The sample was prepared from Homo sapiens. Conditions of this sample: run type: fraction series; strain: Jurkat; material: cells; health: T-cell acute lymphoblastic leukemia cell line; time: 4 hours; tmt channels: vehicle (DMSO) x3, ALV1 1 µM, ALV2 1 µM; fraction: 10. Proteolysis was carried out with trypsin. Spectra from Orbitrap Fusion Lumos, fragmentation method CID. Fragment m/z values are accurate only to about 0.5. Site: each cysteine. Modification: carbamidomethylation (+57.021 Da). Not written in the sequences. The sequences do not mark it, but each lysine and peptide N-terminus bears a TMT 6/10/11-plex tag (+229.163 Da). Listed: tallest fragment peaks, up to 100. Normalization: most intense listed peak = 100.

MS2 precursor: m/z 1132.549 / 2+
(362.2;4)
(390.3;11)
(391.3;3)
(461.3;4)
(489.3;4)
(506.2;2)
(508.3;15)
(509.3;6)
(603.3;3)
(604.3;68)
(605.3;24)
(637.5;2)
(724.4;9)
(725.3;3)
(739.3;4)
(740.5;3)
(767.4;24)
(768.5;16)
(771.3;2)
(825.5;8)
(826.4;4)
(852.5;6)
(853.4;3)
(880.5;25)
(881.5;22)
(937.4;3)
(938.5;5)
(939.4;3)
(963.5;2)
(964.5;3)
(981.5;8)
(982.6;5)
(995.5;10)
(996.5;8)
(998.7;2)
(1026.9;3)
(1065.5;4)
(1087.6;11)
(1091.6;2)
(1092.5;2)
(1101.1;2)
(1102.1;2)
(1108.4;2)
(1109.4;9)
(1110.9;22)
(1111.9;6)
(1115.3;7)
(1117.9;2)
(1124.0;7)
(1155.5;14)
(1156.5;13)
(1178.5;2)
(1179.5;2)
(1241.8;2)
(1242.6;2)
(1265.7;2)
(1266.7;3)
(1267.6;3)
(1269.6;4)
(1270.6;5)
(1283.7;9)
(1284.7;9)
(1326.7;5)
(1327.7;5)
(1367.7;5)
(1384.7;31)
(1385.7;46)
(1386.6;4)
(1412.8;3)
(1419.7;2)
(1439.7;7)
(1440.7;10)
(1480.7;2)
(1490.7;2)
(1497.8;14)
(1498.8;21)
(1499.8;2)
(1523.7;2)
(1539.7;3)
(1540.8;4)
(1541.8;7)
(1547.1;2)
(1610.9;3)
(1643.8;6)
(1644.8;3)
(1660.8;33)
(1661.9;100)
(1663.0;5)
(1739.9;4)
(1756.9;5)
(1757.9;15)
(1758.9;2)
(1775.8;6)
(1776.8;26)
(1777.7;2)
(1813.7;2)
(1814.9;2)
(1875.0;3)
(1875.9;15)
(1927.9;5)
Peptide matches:
  CVDYITQCGLTSEGIYR 99%
PTMs: only the fixed ones | Calculated mass: 2263.0816 Da | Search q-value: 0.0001 | Protein match: Arf-GAP with Rho-GAP domain, ANK repeat and PH domain-containing protein 1 (ARAP1, Q96P48) | Location: 977-993 | Neutral mass: 2263.083 Da
Matched peaks: a1 362.2; b1 390.3; b1 13C 391.3; a2 461.3; b2 489.3; y4 508.3; y4 13C 509.3; b3 604.3; b3 13C 605.3; y5 637.5; y6 724.4; y6 13C 725.3; b4 767.4; y7 825.5; y7 13C 826.4; a5 852.5; b5 880.5; y8 938.5; y8 13C 939.4; b6-H2O 963.5; b6 981.5; b6 13C 982.6; y9 995.5; y9 13C 996.5; b7-H2O 1091.6; b7 1109.4; y10 1155.5; y11-H2O 1265.7; b8 1269.6; y11 1283.7; y11 13C 1284.7; b9 1326.7; y12-NH3 1367.7; y12 1384.7; b10 1439.7; y13-NH3 1480.7; y13 1497.8; b11-NH3 1523.7; b11 1540.8; b12-NH3 1610.9; y14-NH3 1643.8; y14-NH3 13C 1644.8; y14 1660.8; b13 1756.9; y15-H2O 1757.9; y15 1775.8; b14 1813.7; b14 13C 1814.9; y16 1875.0